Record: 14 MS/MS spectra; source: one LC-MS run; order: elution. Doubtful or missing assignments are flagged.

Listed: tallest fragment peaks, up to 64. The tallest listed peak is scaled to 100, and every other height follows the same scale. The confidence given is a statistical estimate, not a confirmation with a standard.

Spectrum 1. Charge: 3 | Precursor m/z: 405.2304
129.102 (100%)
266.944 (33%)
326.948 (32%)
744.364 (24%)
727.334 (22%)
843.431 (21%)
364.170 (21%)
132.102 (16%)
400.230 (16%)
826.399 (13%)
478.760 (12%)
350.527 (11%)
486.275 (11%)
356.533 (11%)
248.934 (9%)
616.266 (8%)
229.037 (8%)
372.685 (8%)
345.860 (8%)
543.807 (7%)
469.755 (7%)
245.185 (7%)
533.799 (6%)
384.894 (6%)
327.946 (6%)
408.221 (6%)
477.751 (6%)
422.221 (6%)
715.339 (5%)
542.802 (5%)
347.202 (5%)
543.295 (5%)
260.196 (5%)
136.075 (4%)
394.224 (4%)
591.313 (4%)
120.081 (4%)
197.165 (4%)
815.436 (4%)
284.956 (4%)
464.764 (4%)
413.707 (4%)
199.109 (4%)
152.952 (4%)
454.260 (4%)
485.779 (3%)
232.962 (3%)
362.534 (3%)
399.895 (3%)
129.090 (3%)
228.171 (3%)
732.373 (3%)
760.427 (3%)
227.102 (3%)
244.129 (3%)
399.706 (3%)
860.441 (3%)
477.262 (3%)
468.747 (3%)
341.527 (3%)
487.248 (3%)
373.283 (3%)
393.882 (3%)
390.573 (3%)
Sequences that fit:
* KDPLKDGEAKI, probability 90%
Modified residues: none
Monoisotopic mass: 1212.6714 Da
Precursor error: -1.7 ppm
Share of listed intensity explained: 10%
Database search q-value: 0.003
From protein: V-type proton ATPase catalytic subunit A (ATP6V1A, P38606)
Peaks accounted for:
y1: 132.10
b2-NH3: 227.10
b2: 244.13
y2: 260.20
y10 3+: 362.53
b4: 454.26
b9-H2O 2+: 468.75
y9-NH3 2+: 477.26
b9 2+: 477.75
y9 2+: 485.78
y10 2+: 543.30
y7: 760.43

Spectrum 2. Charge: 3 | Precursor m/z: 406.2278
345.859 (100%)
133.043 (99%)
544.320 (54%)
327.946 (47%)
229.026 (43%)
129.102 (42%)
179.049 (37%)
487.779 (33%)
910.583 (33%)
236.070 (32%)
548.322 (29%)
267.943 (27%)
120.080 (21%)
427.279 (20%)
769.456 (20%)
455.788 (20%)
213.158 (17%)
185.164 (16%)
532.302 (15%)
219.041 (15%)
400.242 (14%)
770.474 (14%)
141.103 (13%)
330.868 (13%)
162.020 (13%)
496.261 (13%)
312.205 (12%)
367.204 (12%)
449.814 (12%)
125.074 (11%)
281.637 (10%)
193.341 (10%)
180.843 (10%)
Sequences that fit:
* KKLVIVGDGAC(cam)G, probability 90%
Modified residues: carbamidomethylation on C11
Monoisotopic mass: 1215.6645 Da
Precursor error: -2.4 ppm
Share of listed intensity explained: 24%
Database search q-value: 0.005
Peaks accounted for:
b2 2+: 129.10
imm(C(cam)): 133.04
y2: 236.07
b8 2+: 427.28
b9 2+: 455.79

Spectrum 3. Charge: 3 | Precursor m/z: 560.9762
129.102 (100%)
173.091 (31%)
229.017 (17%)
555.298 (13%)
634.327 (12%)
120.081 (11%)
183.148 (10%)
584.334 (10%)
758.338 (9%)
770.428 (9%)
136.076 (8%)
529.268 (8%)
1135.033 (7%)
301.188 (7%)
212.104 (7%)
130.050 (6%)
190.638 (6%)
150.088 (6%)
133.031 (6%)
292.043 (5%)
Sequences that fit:
* KVEGDLKGPEVDIKGP, probability 45%
* KVEGDLKGPEVDLKGP, probability 45%
I/L variants: identical fragment masses.
Peaks accounted for for the first candidate:
y2: 173.09
y3: 301.19
b5: 529.27
precursor-NH3 3+: 555.30
b12 2+: 634.33
b7: 770.43

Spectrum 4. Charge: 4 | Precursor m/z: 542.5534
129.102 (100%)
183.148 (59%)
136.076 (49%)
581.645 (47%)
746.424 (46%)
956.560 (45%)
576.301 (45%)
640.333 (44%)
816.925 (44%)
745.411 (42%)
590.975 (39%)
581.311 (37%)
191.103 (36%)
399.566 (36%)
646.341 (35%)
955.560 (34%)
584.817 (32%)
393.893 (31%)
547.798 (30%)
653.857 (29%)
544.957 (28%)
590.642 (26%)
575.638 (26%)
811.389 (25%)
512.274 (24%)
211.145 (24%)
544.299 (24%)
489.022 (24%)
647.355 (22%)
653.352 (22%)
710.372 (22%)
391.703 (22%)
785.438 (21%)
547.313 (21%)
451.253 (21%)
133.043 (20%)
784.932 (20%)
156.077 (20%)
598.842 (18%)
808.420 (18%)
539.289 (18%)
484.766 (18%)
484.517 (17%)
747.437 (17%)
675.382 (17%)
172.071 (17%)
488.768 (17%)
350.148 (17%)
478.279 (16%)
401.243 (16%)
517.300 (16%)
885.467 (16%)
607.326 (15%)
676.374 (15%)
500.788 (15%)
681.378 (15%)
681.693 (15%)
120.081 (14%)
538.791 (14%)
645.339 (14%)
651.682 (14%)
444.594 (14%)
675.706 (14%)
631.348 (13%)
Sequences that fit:
* KKHLEINPDHPIVETLRQ, probability 90%
Modified residues: none
Monoisotopic mass: 2166.1909 Da
Precursor error: -3.0 ppm
Share of listed intensity explained: 17%
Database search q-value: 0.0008
From protein: Heat shock protein HSP 90-beta (HSP90AB1, P08238)
Peaks accounted for:
b2 2+: 129.10
y8 2+: 478.28
y4: 517.30
y5: 646.34
y6: 745.41
b14-H2O 2+: 816.93
y8: 955.56

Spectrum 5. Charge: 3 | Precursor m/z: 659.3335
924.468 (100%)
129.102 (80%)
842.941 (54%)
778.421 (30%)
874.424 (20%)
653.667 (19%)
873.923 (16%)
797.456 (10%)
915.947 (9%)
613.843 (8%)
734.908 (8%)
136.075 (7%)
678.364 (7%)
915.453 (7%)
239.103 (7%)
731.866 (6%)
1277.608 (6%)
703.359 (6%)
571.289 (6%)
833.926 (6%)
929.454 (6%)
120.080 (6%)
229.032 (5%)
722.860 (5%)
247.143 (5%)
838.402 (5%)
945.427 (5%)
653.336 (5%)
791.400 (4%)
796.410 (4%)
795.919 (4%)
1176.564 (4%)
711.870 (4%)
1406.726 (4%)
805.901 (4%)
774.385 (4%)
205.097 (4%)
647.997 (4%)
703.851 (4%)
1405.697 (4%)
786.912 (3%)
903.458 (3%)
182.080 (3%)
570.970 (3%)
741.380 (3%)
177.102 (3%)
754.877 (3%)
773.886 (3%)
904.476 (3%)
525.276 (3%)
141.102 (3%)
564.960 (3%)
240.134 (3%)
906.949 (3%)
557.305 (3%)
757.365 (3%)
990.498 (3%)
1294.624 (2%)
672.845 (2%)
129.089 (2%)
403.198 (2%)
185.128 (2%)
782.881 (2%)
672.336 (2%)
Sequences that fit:
* KTAENFRALSTGEKGFGY, probability 99%
Modified residues: none
Monoisotopic mass: 1974.9799 Da
Precursor error: -0.6 ppm
Share of listed intensity explained: 42%
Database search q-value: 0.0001
From protein: Peptidyl-prolyl cis-trans isomerase A (PPIA, P62937)
Peaks accounted for:
imm(F): 120.08
imm(Y): 136.08
y1: 182.08
y2: 239.10
y5: 571.29
precursor-H2O 3+: 653.34
precursor-NH3 3+: 653.67
b13 2+: 703.36
y7: 757.37
y14 2+: 773.89
y14 2+ M+1: 774.39
b15-H2O 2+: 786.91
b15 2+: 795.92
y15 2+: 838.40
y16 2+: 873.92
y16 2+ M+1: 874.42
y17-H2O 2+: 915.45
y17-NH3 2+: 915.95
y17 2+: 924.47
y9: 945.43
b13: 1405.70

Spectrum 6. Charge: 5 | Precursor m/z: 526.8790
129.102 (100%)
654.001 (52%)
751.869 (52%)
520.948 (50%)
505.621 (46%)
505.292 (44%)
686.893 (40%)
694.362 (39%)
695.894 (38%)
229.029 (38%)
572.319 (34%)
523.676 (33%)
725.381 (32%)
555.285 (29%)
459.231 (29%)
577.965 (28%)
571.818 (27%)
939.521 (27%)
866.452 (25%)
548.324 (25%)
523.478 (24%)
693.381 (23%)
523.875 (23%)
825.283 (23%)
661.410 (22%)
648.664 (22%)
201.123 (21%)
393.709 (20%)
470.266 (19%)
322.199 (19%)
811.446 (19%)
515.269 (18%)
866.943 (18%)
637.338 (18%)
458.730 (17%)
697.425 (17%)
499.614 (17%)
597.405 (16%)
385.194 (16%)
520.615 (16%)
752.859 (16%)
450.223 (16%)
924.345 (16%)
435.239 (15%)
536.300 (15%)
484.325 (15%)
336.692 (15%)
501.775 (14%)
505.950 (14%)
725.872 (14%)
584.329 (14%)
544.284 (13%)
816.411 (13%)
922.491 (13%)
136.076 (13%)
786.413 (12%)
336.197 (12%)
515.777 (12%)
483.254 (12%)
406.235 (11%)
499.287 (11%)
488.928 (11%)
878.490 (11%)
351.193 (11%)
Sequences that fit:
* KRETGVDLTKDNMALQRVREAAE, probability 90%
Modified residues: none
Monoisotopic mass: 2629.3606 Da
Precursor error: -0.8 ppm
Share of listed intensity explained: 32%
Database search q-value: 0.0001
From protein: Stress-70 protein, mitochondrial (HSPA9, P38646)
Peaks accounted for:
b6 2+: 336.20
b7-NH3 2+: 385.19
b7 2+: 393.71
precursor-NH3 5+: 523.48
precursor-NH3 5+ M+1: 523.68
precursor-NH3 5+ M+2: 523.88
y9 2+: 536.30
y14 3+: 544.28
b5-NH3: 555.29
y10 2+: 571.82
b5: 572.32
y15 3+: 577.97
y11 2+: 637.34
y17 3+: 654.00
y12 2+: 694.36
y13 2+: 751.87
b7: 786.41
y15 2+: 866.45

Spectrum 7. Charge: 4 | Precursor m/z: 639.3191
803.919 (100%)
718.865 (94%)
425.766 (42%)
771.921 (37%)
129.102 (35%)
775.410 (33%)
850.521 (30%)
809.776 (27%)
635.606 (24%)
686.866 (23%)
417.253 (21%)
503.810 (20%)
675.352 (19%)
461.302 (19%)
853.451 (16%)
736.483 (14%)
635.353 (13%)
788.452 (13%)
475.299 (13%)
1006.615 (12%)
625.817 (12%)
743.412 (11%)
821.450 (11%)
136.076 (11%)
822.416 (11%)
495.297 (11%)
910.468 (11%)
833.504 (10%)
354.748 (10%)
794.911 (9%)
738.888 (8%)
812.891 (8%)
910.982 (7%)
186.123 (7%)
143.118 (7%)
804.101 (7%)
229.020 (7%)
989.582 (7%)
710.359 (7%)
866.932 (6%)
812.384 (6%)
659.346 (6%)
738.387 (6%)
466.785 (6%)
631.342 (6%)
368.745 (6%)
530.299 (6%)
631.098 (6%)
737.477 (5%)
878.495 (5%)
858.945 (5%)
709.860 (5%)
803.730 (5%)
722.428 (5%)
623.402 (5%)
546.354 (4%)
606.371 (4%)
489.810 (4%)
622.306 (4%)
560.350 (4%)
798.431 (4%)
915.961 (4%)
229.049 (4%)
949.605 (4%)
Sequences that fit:
* KFGIEKEVRVC(cam)EPC(cam)YEQLNR, probability 90%
Modified residues: carbamidomethylation on C11 and carbamidomethylation on C14
Monoisotopic mass: 2553.2468 Da
Precursor error: +0.2 ppm
Share of listed intensity explained: 8%
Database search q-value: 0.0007
From protein: Hepatocyte growth factor-regulated tyrosine kinase substrate (HGS, O14964)
Peaks accounted for:
imm(Y): 136.08
y4: 530.30
y5: 659.35
b12 2+: 738.39
b12 2+ M+1: 738.89
y12 2+: 812.38
y12 2+ M+1: 812.89
y6: 822.42
b14 2+: 866.93
Probably co-isolated: KGIRPAINVGLSVSRVGSAAQTRAM(ox) (4+), giving b2 186.12, b6 623.40, b7 736.48, b8 850.52, b10 1006.62

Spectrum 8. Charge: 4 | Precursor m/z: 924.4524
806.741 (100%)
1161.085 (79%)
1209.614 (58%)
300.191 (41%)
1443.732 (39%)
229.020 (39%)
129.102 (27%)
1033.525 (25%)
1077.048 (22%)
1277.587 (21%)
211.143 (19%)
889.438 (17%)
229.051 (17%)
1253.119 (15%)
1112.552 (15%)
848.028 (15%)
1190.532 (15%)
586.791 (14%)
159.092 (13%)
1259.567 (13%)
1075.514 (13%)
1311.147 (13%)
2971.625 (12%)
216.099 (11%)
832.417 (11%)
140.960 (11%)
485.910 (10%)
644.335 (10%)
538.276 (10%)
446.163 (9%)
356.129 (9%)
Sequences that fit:
* KNSTGGTSVGWDSPPASPLQRQPSSPGPTPRNFSEA, probability 90%
Modified residues: none
Monoisotopic mass: 3693.7772 Da
Precursor error: +0.9 ppm
Share of listed intensity explained: 64%
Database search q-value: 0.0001
From protein: Alpha-1-syntrophin (SNTA1, Q13424)
Peaks accounted for:
imm(W): 159.09
internal-PL: 211.14
internal-TGG: 216.10
y11 2+: 586.79
y23 3+: 806.74
b9: 832.42
b10: 889.44
y19 2+: 1033.53
b11: 1075.51
y20 2+: 1077.05
y21 2+: 1112.55
y22 2+: 1161.09
b12: 1190.53
y23 2+: 1209.61
y24 2+: 1253.12
b13-H2O: 1259.57
b13: 1277.59

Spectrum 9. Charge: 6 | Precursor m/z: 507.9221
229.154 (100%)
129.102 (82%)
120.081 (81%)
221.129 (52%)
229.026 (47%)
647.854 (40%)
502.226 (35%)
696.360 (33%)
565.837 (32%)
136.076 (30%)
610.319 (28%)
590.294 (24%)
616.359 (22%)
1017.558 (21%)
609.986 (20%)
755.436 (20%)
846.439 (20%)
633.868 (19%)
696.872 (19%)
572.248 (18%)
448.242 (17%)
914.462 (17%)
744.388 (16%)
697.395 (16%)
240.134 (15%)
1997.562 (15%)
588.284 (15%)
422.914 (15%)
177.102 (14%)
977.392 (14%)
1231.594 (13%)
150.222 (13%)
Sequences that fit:
* KEFNAETFTFHADIC(cam)TLSEKERQIK, probability 90%
Modified residues: carbamidomethylation on C15
Monoisotopic mass: 3041.4917 Da
Precursor error: -0.9 ppm
Share of listed intensity explained: 46%
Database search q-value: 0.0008
From protein: Albumin (ALB, P02768)
Peaks accounted for:
imm(F): 120.08
y1-H2O: 129.10
b2-H2O: 240.13
b4-NH3: 502.23
y9 2+: 565.84
b5: 590.29
y15 3+: 609.99
y15 3+ M+1: 610.32
y10 2+: 616.36
y11 2+: 696.36
y12-NH3 2+: 744.39
y15 2+: 914.46
y8: 1017.56

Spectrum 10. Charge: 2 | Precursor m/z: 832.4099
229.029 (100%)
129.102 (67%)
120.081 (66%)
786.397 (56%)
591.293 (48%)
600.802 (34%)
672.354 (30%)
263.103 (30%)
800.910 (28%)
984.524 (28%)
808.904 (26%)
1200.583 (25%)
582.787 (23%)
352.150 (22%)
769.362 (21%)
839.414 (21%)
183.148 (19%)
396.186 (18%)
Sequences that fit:
* KNQVAMNPTNTIFDA, probability 60%
Peaks accounted for:
imm(F): 120.08
y3: 352.15
b11-H2O 2+: 591.29
b6: 672.35
b7-NH3: 769.36
b7: 786.40

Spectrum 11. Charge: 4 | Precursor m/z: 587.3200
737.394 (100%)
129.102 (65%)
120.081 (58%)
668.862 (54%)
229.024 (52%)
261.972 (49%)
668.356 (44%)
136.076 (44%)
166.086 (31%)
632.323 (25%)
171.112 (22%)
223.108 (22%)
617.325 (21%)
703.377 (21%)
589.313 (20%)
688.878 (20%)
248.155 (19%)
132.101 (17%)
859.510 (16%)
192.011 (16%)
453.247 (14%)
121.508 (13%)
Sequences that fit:
* KVTLTC(cam)VAPLSGVDFQLRRGE, probability 90%
Modified residues: carbamidomethylation on C6
Monoisotopic mass: 2345.2526 Da
Precursor error: -0.7 ppm
Share of listed intensity explained: 32%
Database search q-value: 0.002
From protein: Alpha-1B-glycoprotein (A1BG, P04217)
Peaks accounted for:
imm(F): 120.08
y7 2+: 453.25
y11 2+: 632.32
y12 2+: 688.88
b6: 703.38
y13 2+: 737.39

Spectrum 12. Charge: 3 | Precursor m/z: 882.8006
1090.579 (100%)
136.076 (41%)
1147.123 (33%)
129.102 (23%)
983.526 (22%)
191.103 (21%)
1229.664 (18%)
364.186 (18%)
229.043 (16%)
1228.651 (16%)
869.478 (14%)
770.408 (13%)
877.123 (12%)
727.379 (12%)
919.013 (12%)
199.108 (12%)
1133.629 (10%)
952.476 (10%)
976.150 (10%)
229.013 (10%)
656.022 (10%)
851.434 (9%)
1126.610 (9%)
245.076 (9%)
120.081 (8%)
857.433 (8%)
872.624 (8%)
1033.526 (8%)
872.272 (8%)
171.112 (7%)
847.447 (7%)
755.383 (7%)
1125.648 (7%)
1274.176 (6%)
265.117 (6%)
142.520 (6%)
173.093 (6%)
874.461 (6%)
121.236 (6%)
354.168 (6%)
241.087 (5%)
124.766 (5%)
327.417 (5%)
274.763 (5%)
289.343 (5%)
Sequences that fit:
* KIWAREILDSRGNPTVEVDLYTA, probability 90%
Modified residues: none
Monoisotopic mass: 2645.3813 Da
Precursor error: -0.5 ppm
Share of listed intensity explained: 53%
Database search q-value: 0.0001
From protein: Gamma-enolase (ENO2, P09104)
Peaks accounted for:
imm(Y): 136.08
internal-PT-CO: 171.11
y2-H2O: 173.09
y2: 191.10
internal-PT: 199.11
internal-YT: 265.12
y3: 354.17
b15 2+: 869.48
precursor-NH3 3+: 877.12
b16 2+: 919.01
b17 2+: 983.53
b19 2+: 1090.58
b9: 1125.65
b20 2+: 1147.12
b21 2+: 1228.65

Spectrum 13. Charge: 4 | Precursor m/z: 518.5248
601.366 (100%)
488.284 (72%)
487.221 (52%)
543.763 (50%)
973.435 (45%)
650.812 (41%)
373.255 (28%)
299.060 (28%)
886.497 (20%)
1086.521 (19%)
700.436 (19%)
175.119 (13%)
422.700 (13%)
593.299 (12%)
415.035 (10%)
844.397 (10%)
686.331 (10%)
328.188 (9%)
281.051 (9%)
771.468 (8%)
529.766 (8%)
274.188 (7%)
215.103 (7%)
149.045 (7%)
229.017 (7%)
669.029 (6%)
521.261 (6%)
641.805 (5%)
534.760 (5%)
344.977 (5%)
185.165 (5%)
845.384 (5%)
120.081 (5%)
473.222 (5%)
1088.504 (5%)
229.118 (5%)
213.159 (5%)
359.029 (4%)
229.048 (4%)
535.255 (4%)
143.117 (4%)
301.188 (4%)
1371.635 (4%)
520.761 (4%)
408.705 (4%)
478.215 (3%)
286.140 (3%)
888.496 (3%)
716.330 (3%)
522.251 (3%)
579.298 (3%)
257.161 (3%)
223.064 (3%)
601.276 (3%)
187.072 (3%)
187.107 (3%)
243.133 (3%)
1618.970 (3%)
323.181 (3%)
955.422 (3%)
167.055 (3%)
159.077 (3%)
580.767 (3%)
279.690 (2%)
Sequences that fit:
* KGHYTEGAELVDAVLDVVR, probability 99%
Modified residues: none
Monoisotopic mass: 2070.0746 Da
Precursor error: -2.2 ppm
Share of listed intensity explained: 80%
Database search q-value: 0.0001
Peaks accounted for:
internal-EG-CO: 159.08
y1: 175.12
internal-LV-CO: 185.17
internal-EG: 187.07
internal-VD-CO: 187.11
internal-LV: 213.16
internal-VD: 215.10
internal-LD: 229.12
internal-EL: 243.13
y2-NH3: 257.16
y2: 274.19
internal-VDA: 286.14
y5 2+: 301.19
b3: 323.18
internal-LVD: 328.19
y3: 373.26
b8 2+: 422.70
b9-H2O 2+: 478.22
b9 2+: 487.22
y4: 488.28
b10-H2O 2+: 534.76
b10-NH3 2+: 535.26
b10 2+: 543.76
b11 2+: 593.30
y5: 601.37
b12-H2O 2+: 641.81
b12 2+: 650.81
b13 2+: 686.33
y6: 700.44
b6: 716.33
y7: 771.47
b8: 844.40
y8: 886.50
b9-H2O: 955.42
b9: 973.44
b10: 1086.52
b13: 1371.64

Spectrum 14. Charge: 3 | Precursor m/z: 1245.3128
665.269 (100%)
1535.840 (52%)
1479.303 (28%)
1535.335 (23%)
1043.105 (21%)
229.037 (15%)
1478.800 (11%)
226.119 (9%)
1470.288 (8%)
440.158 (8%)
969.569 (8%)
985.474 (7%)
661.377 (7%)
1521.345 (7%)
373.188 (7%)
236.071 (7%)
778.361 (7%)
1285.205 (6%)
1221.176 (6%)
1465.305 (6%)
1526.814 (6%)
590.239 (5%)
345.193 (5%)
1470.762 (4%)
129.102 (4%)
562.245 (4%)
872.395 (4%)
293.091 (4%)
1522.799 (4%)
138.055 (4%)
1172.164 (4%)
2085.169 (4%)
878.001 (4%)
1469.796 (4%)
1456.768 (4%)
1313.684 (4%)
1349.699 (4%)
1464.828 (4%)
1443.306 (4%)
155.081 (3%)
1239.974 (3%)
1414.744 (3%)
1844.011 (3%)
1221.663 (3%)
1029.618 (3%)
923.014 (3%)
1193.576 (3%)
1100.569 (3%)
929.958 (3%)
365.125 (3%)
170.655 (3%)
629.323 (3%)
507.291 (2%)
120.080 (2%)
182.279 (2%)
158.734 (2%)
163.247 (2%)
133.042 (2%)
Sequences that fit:
* KLPANHPLLTGQRVLDALFPC(cam)VQGGTTAIPGAFGC(cam)G, probability 90%
Modified residues: carbamidomethylation on C21 and carbamidomethylation on C35
Monoisotopic mass: 3732.9232 Da
Precursor error: -1.8 ppm
Share of listed intensity explained: 73%
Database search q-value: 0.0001
From protein: V-type proton ATPase catalytic subunit A (ATP6V1A, P38606)
Peaks accounted for:
imm(F): 120.08
imm(C(cam)): 133.04
internal-PG: 155.08
internal-PGA: 226.12
y2: 236.07
y3: 293.09
internal-FGC(cam): 365.13
internal-PGAF: 373.19
y4: 440.16
b5-NH3: 507.29
internal-PGAFGC(cam): 590.24
b6: 661.38
y7: 665.27
y8: 778.36
b18 2+: 969.57
b19 2+: 1043.11
b22 2+: 1221.18
b23 2+: 1285.21
b28-H2O 2+: 1469.80
b28-NH3 2+: 1470.29
b28 2+: 1478.80
b28 2+ M+1: 1479.30
b29-NH3 2+: 1526.81
b29 2+: 1535.34
b29 2+ M+1: 1535.84
b19: 2085.17

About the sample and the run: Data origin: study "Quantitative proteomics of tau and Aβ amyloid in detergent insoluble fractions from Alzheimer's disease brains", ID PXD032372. Organism(s): Homo sapiens. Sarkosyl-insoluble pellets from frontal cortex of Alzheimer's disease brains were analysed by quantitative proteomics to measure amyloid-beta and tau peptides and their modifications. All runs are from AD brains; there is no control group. Sample details: material: frontal cortex; clinical group: Alzheimer's disease. Digestion protease: Lys-N. Tandem mass spectra were obtained on Orbitrap Eclipse by means of HCD fragmentation.